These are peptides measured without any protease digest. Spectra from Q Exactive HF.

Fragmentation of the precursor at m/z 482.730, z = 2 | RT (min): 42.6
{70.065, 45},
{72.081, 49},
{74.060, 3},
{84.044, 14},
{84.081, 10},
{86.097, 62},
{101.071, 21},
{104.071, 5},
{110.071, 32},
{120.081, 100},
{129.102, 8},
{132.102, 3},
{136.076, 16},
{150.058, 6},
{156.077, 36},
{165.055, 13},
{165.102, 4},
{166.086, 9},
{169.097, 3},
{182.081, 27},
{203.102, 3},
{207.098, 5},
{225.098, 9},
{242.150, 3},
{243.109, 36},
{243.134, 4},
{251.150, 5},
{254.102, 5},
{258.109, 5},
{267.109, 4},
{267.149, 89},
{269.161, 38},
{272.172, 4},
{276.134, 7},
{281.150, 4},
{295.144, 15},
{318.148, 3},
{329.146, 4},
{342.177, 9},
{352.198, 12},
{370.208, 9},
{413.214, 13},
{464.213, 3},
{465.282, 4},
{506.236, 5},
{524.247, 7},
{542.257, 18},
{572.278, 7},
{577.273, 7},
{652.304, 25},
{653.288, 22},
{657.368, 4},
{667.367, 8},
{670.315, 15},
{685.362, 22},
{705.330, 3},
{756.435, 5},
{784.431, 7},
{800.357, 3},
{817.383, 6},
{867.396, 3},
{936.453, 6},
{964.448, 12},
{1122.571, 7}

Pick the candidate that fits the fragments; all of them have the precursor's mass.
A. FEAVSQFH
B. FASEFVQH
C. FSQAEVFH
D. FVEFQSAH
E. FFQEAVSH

Choose E, FFQEAVSH.

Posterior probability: 99%
Fragment matches: immonium F = 120.081, a2 = 267.149, immonium V = 72.081, y2 = 243.109, y1 = 156.077, immonium H = 110.071, y6-H2O = 652.304, y6-NH3 = 653.288, immonium Q = 101.071, y5 = 542.257, b2 = 295.144, y6 = 670.315, immonium E-H2O = 84.044, y4 = 413.214, parent = 964.448, y2-H2O = 225.098, y3 = 342.177, internal FQ = 276.134, y5-H2O = 524.247, y7 = 817.383, internal QE = 258.109, internal QEA = 329.146, y7-NH3 = 800.357, b6-NH3 = 705.330